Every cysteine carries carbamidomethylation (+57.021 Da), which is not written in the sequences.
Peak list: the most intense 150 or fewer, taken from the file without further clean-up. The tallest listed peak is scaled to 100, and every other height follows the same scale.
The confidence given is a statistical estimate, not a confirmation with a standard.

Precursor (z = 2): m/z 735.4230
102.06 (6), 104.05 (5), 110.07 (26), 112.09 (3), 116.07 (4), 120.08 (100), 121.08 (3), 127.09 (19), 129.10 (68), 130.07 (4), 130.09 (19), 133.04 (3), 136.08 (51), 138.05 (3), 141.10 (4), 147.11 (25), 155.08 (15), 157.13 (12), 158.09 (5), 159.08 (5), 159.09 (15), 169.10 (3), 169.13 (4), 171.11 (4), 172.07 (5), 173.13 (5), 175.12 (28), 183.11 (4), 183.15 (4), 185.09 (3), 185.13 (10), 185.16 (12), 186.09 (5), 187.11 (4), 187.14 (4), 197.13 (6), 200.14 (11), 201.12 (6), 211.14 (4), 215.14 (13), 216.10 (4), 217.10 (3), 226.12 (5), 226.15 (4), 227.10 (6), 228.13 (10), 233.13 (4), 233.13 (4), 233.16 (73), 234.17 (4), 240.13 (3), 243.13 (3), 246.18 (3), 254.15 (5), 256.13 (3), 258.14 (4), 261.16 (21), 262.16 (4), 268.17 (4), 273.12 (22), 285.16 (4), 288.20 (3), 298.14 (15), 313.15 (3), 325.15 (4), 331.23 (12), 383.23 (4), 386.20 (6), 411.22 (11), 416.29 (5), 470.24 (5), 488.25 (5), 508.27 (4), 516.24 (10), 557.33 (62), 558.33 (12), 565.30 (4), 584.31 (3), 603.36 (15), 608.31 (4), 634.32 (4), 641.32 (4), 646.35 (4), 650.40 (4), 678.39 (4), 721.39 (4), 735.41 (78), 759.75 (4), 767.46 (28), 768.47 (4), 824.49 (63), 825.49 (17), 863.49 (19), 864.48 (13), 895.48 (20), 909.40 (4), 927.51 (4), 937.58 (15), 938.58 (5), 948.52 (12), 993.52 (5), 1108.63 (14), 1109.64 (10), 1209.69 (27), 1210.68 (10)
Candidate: FITGNLGPLPEAIK
Estimated probability: 99%
Lower-ranked matches: none close
Elemental formula: C69H112N16O19
Share of listed intensity explained: 63%
Backbone bonds with an ion: 8 of 13
Protein: TOG domain-containing protein (DPMN_001016, A0A9D4MJE9)
Protein positions: 901-914
Measured neutral mass: 1468.831 Da
Residues the ladder does not order: F1-I2, G4-N5, P8-L9, P10-E11, A12-I13
Explained peaks:
* 147.11 = y1
* 331.23 = y3
* 557.33 = y5
* 767.46 = y7
* 824.49 = y8
* 937.58 = y9
* 1108.63 = y11
* 1209.69 = y12
* 261.16 = b2
* 646.35 = b6
* 129.10 = y1-H2O
* 130.09 = y1-NH3
* 516.24 = b5-NH3
* 993.52 = b10-NH3
* 233.16 = a2
* 127.09 = internal GP-CO
* 155.08 = internal GP
* 157.13 = internal AI-CO
* 159.08 = internal TG
* 171.11 = internal LG
* 172.07 = internal GN
* 183.15 = internal PL-CO
* 185.13 = internal AI
* 187.14 = internal IT-CO
* 197.13 = internal IT-H2O
* 200.14 = internal NL-CO
* 211.14 = internal PL
* 215.14 = internal IT
* 227.10 = internal PE
* 228.13 = internal NL
* 268.17 = internal LGP
* 273.12 = internal TGN
* 285.16 = internal GNL
* 298.14 = internal PEA
* 386.20 = internal ITGN
* 411.22 = internal LPEA
* 102.06 = imm(E)
* 120.08 = imm(F)
* 121.08 = imm(F) M+1
* 234.17 = a2 M+1
* 262.16 = b2 M+1
* 558.33 = y5 M+1
* 768.47 = y7 M+1
* 825.49 = y8 M+1
* 938.58 = y9 M+1
* 1109.64 = y11 M+1
* 1210.68 = y12 M+1

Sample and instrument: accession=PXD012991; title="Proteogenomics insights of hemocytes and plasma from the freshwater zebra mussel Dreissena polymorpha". The sample comes from Dreissena polymorpha. Enzyme used for proteolysis: trypsin. Acquired on Q Exactive.